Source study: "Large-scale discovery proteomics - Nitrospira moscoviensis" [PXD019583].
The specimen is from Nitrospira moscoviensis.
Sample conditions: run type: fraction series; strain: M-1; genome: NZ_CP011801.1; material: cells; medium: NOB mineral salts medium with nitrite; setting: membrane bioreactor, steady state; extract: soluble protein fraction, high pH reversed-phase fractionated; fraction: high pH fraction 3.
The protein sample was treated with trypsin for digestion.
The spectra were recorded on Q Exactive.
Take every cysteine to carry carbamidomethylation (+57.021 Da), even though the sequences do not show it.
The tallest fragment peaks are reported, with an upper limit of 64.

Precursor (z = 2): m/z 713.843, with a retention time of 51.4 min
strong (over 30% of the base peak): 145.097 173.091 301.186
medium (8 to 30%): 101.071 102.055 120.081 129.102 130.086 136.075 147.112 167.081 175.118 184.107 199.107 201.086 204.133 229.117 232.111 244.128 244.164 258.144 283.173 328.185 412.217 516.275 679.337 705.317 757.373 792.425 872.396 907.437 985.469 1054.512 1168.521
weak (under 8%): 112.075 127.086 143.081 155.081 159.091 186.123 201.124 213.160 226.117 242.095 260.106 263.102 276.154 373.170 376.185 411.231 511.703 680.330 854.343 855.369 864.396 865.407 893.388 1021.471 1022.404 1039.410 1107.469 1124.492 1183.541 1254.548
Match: TAAEFDLYSQPGK 0.99
Mods: none
Bond coverage: 9 of 12
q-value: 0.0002
Organism: Nitrospira moscoviensis
Order not shown by the fragments: T1-A2, F5-D6, S9-Q10
Fragment ions: [(301.186, "y(3)"), (173.091, "b(2)"), (145.097, "a(2)"), (147.112, "y(1)"), (129.102, "y(1)-H2O"), (201.086, "int(AE)"), (244.128, "b(3)"), (120.081, "immonium F"), (130.086, "y(1)-NH3"), (229.117, "int(DL)"), (136.075, "immonium Y"), (679.337, "y(6)"), (204.133, "y(2)"), (101.071, "immonium Q"), (792.425, "y(7)"), (1054.512, "y(9)"), (412.217, "y(4)-NH3"), (283.173, "y(3)-H2O"), (516.275, "y(5)"), (102.055, "immonium E"), (201.124, "int(DL-CO)"), (143.081, "int(AA)"), (373.170, "b(4)"), (155.081, "b(2)-H2O"), (376.185, "int(FDL)"), (226.117, "b(3)-H2O"), (263.102, "int(FD)"), (411.231, "y(4)-H2O"), (186.123, "y(2)-H2O")]